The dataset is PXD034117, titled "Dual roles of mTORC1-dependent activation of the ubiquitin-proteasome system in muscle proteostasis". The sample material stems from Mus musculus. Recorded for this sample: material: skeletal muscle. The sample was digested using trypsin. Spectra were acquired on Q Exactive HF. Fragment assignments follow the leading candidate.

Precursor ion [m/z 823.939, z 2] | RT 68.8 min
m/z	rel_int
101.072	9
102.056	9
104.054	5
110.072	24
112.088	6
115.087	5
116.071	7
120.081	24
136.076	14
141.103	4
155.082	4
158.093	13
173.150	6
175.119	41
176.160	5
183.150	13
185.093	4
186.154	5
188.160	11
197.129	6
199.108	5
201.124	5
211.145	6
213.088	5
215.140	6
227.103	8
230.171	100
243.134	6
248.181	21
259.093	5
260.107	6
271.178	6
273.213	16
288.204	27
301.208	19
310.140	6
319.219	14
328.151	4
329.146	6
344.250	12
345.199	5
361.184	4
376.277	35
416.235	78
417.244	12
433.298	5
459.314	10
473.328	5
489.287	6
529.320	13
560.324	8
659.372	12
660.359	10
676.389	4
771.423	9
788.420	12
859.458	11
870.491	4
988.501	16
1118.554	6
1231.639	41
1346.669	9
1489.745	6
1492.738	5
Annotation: {"175.119": "y1 +R", "288.204": "y2 +L", "417.244": "y3 +E", "659.372": "y5 +IE", "1118.554": "y9", "1231.639": "y10 +L", "1346.669": "y11 +N(deam)", "301.208": "b1 +(tmt)-A", "416.235": "b2 +N(deam)", "529.320": "b3 +L", "660.359": "b4 +M", "788.420": "b5 +Q", "859.458": "b6 +A", "988.501": "b7 +E", "158.093": "y1-NH3", "271.178": "y2-NH3", "273.213": "a1", "215.140": "int. EI-CO", "243.134": "int. EI", "259.093": "int. EE", "260.107": "int. MQ", "329.146": "int. QAE", "101.072": "immonium Q", "102.056": "immonium E", "104.054": "immonium M", "112.088": "immonium R-NH3", "230.171": "whole tag"}
Peptide candidates:
- (tmt)-AN(deam)LMQAEIEELR (confident, 99%)
Chemical formula: C67[13C]4H120N17[15N]O24S | Calculated mass: 1645.8548 Da | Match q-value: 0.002 | Protein's organism: Mus musculus | Observed mass: 1645.863 Da